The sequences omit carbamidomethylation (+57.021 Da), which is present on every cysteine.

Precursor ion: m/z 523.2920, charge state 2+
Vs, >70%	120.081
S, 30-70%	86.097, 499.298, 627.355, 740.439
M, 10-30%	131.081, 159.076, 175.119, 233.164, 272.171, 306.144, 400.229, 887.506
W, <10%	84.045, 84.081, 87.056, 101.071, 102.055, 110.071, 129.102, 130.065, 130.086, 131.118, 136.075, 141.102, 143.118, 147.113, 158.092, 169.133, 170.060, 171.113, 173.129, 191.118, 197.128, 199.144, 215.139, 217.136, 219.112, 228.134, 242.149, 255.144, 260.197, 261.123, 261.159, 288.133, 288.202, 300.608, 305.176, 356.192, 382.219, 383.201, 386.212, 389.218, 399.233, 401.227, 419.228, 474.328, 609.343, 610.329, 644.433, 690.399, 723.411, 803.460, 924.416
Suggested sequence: SAFLQVQPR
Match confidence: 99%
Elemental formula: C47H76N14O13; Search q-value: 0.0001; Source protein: Calmodulin-regulated spectrin-associated protein 3 (Camsap3, Q80VC9); Protein positions: 636-644; Organism: Mus musculus; Observed mass: 1044.569 Da; Residues the ladder does not order: S1-A2
Interpreted peaks: immonium F at 120.081, y5 at 627.355, y4 at 499.298, y6 at 740.439, immonium L/I at 86.097, b3 at 306.144, y2 at 272.171, internal FL-CO at 233.164, a2 at 131.081, b2 at 159.076, y3 at 400.229, y7 at 887.506, y1 at 175.119, y5-NH3 at 610.329, internal LQ at 242.149, immonium Q at 101.071, internal FL at 261.159, y2-NH3 at 255.144, immonium Q-NH3 at 84.045, internal FLQ at 389.218, b4 at 419.228, y3-NH3 at 383.201, y3-H2O at 382.219, y6-NH3 at 723.411, b3-H2O at 288.133, y1-NH3 at 158.092, internal AF-CO at 191.118, internal QVQ at 356.192, internal QV at 228.134, internal AF at 219.112

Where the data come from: The specimen is from Mus musculus. Conditions of this sample: material: whole brain lysate immunoprecipitate; treatment: control IgG IP; extract: gel plug in-gel tryptic digest. The peptides result from digestion with trypsin. The instrument in this experiment was Q Exactive Plus.